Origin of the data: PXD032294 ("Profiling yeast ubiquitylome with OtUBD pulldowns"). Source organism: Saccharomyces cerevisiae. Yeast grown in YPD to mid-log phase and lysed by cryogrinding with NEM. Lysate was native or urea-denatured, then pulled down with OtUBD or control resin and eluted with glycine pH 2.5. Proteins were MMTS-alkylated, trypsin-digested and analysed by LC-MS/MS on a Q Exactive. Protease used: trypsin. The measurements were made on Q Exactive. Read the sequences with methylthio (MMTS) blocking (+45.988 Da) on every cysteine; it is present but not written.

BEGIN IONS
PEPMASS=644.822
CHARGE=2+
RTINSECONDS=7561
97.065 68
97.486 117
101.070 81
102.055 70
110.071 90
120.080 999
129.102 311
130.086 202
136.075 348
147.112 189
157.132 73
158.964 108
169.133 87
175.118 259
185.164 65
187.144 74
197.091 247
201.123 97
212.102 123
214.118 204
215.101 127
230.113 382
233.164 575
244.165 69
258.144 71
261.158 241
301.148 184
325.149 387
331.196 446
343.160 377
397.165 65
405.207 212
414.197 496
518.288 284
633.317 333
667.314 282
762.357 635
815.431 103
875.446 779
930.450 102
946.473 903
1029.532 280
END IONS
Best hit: (+42.01)-ATQALEDITER (very high)
Theoretical neutral mass: 1287.6307 Da
Matched intensity: 53%
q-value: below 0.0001
Protein match: vacuole-related protein 17 (VAC17, P25591)
Protein positions: 2-12
Taxon: Saccharomyces cerevisiae
Measured neutral mass: 1287.629 Da
Order not shown by the fragments: A1-T2, T9-E10
Peak identities:
101.07 immonium Q
102.06 immonium E
175.12 y1
197.09 b2-H2O
212.10 internal TQ-H2O
215.10 b2
230.11 internal TQ
301.15 internal TQA
325.15 b3-H2O
343.16 b3
397.17 b4-NH3
405.21 y3
414.20 b4
518.29 y4
633.32 y5
762.36 y6
875.45 y7
946.47 y8